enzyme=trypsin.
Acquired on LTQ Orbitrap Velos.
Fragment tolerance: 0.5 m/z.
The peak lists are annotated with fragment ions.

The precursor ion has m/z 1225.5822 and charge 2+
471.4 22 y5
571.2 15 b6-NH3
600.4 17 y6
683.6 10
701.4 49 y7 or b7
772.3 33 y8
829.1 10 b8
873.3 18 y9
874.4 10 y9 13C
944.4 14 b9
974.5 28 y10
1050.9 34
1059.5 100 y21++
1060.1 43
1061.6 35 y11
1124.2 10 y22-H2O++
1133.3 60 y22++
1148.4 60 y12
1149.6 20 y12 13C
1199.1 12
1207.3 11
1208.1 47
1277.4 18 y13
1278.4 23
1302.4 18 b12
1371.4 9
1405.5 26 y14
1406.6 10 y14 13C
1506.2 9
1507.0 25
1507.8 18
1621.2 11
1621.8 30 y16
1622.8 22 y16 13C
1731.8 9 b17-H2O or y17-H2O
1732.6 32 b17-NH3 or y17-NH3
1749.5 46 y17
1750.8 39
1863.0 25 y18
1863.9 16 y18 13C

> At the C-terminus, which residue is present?
Arginine [R].

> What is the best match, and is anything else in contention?
ANFPSALQDTQESSTTATEAAGPR (99%)

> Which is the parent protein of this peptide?
E3 ubiquitin-protein ligase ZNRF3 (ZNRF3, Q9ULT6), residues 902 to 925.

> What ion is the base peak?
For m/z 1059.5, the assignment is y21++: the last 21 residues (PSALQDTQESSTTATEAAGPR), charge 2+.

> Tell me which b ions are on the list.
b8, b9 and b12.

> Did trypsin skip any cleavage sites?
No missed cleavages.